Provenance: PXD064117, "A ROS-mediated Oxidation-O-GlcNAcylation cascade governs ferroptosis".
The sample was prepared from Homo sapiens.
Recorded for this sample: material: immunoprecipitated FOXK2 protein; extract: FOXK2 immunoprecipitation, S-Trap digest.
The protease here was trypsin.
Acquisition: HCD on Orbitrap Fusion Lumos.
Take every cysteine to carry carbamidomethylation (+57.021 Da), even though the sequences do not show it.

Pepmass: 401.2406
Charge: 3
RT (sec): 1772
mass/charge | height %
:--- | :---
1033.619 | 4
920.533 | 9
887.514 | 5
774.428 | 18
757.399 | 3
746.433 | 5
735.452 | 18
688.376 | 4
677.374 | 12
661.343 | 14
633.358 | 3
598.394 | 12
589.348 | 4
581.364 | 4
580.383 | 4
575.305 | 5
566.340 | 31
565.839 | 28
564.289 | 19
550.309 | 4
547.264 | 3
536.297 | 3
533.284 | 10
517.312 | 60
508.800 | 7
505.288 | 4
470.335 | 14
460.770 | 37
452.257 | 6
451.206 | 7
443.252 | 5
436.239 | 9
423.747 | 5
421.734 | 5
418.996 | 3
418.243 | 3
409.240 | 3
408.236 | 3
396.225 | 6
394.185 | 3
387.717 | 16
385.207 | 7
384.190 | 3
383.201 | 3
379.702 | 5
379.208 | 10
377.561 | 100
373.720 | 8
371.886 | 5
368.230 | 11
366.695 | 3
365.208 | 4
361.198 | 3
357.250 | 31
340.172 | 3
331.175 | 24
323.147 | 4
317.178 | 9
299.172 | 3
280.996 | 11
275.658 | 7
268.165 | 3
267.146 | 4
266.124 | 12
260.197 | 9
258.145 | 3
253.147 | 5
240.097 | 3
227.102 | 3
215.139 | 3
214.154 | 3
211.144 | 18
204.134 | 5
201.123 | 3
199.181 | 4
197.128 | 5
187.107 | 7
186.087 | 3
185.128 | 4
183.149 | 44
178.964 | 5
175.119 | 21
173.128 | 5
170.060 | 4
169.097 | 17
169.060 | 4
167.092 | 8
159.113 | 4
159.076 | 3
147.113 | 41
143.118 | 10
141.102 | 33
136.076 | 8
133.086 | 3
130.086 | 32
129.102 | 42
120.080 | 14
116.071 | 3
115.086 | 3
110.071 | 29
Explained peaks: y(1) at 147.113 | y(2) at 260.197 | y(3) at 357.250 | y(4) at 470.335 | y(5) at 598.394 | y(6) at 735.452 | y(6)²⁺ at 368.230 | y(8) at 920.533 | y(8)²⁺ at 460.770 | y(9) at 1033.619 | y(9)²⁺ at 517.312 | y(10)²⁺ at 565.839 | y(10)³⁺ at 377.561 | b(2) at 169.097 | b(7)²⁺ at 366.695 | y(1)-H2O at 129.102 | y(1)-NH3 at 130.086 | y(5)-NH3 at 581.364 | y(7)-NH3²⁺ at 423.747 | y(8)-NH3²⁺ at 452.257 | y(9)-NH3²⁺ at 508.800 | a(2) at 141.102 | internal-PLG at 268.165 | internal-LGQ at 299.172 | internal-GQH at 323.147 | internal-HQL at 379.208 | internal-QHQ at 394.185 | internal-PLGQ at 396.225 | internal-GQHQ at 451.206 | internal-PLGQH at 533.284 | internal-PLGQHQ at 661.343 | immonium H at 110.071 | y(10)²⁺ 13C at 566.340
Candidate sequences:
1) APLGQHQLPIK: 99%
Theoretical neutral mass: 1200.6979 Da; Error: +1.7 ppm; Explained intensity: 58%; Bond coverage: 9 of 10; Taxon: Homo sapiens; Cleavage: one end was not made by the enzyme